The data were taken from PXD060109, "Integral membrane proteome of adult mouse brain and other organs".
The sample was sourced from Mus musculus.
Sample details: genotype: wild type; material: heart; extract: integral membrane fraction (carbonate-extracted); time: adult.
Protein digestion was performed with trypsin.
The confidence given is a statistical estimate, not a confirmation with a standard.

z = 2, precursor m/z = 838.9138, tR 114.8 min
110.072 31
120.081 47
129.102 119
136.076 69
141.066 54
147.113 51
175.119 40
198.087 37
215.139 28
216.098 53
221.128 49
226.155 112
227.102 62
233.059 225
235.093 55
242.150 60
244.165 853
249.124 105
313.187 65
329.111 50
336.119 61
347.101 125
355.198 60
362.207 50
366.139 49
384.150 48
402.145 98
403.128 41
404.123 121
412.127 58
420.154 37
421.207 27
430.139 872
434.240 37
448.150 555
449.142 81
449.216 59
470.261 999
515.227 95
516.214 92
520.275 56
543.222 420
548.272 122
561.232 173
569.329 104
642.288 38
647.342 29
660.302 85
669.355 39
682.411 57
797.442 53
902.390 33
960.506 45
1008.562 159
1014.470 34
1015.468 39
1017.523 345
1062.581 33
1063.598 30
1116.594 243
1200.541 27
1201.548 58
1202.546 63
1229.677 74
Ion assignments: {"y1-H2O": 129.102, "imm. Y": 136.076, "y1": 147.113, "NT-H2O internal": 198.087, "TL internal": 215.139, "NT internal": 216.098, "y2-H2O": 226.155, "PE internal": 227.102, "b2": 233.059, "y2": 244.165, "GYD internal": 336.119, "b3": 347.101, "y3-H2O": 355.198, "b4-CH4SO": 384.150, "a4": 420.154, "b4-H2O": 430.139, "b4": 448.150, "y4": 470.261, "b5-H2O": 543.222, "b5": 561.232, "y5": 569.329, "b6-H2O": 642.288, "b6": 660.302, "y6": 682.411, "y7": 797.442, "y8": 960.506, "y9": 1017.523, "y10": 1116.594, "y11": 1229.677}
Best candidate: (fo)-GM(ox)NTLVGYDLVPEPK - good, 90%
Modifications: formylation on the N-terminus and oxidation on M2
Calculated monoisotopic mass: 1675.8127 Da
Mass error: +0.2 ppm
Intensity explained: 74%
Cleavages seen: 12 of 14
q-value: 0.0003
Protein match: Cytochrome c oxidase subunit 5A, mitochondrial (Cox5a, P12787)
Position in protein: 69-83
Taxon: Mus musculus
Stretches of unproven order: G1-M2, P12-E13